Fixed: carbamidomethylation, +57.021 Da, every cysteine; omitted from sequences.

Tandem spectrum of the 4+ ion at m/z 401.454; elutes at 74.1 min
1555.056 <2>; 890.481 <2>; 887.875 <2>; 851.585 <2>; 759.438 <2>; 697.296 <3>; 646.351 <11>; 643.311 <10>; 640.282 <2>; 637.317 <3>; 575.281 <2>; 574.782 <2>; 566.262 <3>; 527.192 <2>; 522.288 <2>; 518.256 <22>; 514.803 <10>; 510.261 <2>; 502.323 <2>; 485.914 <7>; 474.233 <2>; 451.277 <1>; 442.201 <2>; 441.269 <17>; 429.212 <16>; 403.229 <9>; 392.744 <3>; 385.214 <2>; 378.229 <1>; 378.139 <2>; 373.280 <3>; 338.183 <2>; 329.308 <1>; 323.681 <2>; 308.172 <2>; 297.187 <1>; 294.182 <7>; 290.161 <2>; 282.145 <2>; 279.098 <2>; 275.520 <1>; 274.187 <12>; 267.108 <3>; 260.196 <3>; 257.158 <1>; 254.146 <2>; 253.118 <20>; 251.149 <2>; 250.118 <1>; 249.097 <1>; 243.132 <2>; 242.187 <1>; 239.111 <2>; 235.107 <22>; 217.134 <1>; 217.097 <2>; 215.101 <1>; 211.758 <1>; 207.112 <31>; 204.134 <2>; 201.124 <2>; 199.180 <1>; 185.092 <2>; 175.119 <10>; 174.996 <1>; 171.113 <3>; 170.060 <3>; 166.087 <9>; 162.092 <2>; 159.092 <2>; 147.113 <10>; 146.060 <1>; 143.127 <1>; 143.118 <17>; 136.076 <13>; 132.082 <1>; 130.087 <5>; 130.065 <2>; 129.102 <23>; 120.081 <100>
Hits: {"FGIHEEMLKDEVR": "confident, 99%"}
Mods: none
Explained intensity: 50%
Precursor neutral mass: 1601.787 Da
Order taken from the database: G2-I3
Marked peaks: 175.119 -> y1 | 274.187 -> y2 | 403.229 -> y3 | 518.256 -> y4 | 646.351 -> y5 | 323.681 -> y5 2+ | 759.438 -> y6 | 890.481 -> y7 | 510.261 -> y8 2+ | 574.782 -> y9 2+ | 643.311 -> y10 2+ | 429.212 -> y10 3+ | 485.914 -> y12 3+ | 257.158 -> y2-NH3 | 385.214 -> y3-H2O | 566.262 -> b5-H2O | 143.118 -> int. GI-CO | 171.113 -> int. GI | 242.187 -> int. LK | 249.097 -> int. HE-H2O | 251.149 -> int. IH | 267.108 -> int. HE | 308.172 -> int. GIH | 527.192 -> int. HEEM | 120.081 -> imm F | 575.281 -> y9 2+ isotope

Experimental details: Origin (species): Homo sapiens. Experimental condition: strain: LoVo. The fragments were produced by HCD.